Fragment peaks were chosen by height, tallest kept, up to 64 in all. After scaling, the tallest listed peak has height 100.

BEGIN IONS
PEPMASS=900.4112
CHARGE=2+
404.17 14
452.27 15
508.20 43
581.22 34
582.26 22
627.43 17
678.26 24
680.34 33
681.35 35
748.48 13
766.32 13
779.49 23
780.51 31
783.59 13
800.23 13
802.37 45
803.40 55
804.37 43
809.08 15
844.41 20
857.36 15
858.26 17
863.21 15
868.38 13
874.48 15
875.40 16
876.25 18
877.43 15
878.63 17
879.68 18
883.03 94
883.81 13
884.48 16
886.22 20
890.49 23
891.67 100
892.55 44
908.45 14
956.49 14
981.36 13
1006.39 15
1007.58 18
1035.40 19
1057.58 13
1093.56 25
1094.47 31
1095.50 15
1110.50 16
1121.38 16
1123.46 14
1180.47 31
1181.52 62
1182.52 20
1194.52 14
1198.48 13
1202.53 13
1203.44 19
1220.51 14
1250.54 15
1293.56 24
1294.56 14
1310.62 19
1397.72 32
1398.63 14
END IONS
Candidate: C(cam)NESESSVQVVESFAK
Confidence: high
Intensity explained: 22%; Cleavages seen: 8 of 15; Measured neutral mass: 1798.808 Da
Fragment matches:
  891.67 prec-H2O^2
  581.22 y5
  680.34 y6
  1180.47 y11
  1093.56 y10
  779.49 y7
  876.25 b8-NH3
  452.27 y4
  1006.39 y9
  404.17 b3
  1202.53 b11-NH3
  766.32 a7

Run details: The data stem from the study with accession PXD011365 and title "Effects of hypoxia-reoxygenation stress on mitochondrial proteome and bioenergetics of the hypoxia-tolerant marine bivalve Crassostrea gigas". This one is from Magallana gigas. Experimental condition: material: gill mitochondria; extract: phosphoprotein-enriched mitochondrial proteins. The sample was digested using trypsin. MS2 resolution: low (0.5 m/z tolerance).